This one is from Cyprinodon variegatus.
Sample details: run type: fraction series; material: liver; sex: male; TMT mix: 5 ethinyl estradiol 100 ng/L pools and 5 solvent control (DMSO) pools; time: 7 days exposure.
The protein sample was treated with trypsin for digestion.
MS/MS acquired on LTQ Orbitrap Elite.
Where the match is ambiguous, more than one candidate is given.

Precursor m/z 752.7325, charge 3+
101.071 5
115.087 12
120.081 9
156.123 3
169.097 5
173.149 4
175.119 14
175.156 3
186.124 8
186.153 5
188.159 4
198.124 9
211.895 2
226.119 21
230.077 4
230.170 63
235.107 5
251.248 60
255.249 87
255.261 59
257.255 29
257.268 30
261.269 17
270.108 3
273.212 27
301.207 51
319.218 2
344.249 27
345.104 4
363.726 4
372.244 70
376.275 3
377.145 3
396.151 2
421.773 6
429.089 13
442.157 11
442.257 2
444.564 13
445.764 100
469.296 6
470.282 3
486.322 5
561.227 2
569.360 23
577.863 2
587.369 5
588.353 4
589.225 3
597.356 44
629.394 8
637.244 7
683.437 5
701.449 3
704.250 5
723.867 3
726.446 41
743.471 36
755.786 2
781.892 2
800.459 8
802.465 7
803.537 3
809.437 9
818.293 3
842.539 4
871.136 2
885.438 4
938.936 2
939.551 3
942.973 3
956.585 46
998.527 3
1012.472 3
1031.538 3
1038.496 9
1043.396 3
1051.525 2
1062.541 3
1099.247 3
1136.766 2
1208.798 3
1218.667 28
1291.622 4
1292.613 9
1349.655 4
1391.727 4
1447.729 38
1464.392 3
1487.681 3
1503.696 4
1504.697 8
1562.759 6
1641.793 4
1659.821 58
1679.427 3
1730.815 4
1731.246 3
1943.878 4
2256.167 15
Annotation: 175.119 [y1+]; 743.471 [y4+]; 842.539 [y5+]; 421.773 [y5++]; 956.585 [y6+]; 1218.667 [y8+]; 1447.729 [y11+]; 1562.759 [y12+]; 781.892 [y12++]; 1659.821 [y13+]; 942.973 [y15++]; 301.207 [b1+]; 372.244 [b2+]; 469.296 [b3+]; 597.356 [b4+]; 809.437 [b6+]; 1038.496 [b9+]; 629.394 [y3-NH3+]; 726.446 [y4-NH3+]; 363.726 [y4-NH3++]; 939.551 [y6-NH3+]; 470.282 [y6-NH3++]; 1641.793 [y13-H2O+]; 885.438 [y14-H2O++]; 273.212 [a1+]; 344.249 [a2+]; 569.360 [a4+]; 2256.167 [prec+]; 169.097 [internal-AP]; 198.124 [internal-PQ-CO]; 226.119 [internal-PQ]; 230.077 [internal-DN]; 270.108 [internal-PDG]; 345.104 [internal-DGGD]; 377.145 [internal-FDN]; 442.157 [internal-PDGGD]; 589.225 [internal-PDGGDF]; 101.071 [Imm-Q]; 120.081 [Imm-F]; 230.170 [whole tag]
Top candidate: (+229.16)-AAPQPDGGDFDNVPNK(+229.16)R, probability 0.99
Precursor mass error: +2.5 ppm
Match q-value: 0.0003
Protein match: Metaxin (A0A3Q2DYX5)
Location: 255-271
Order taken from the database: G7-D9, F10-D11, P14-K16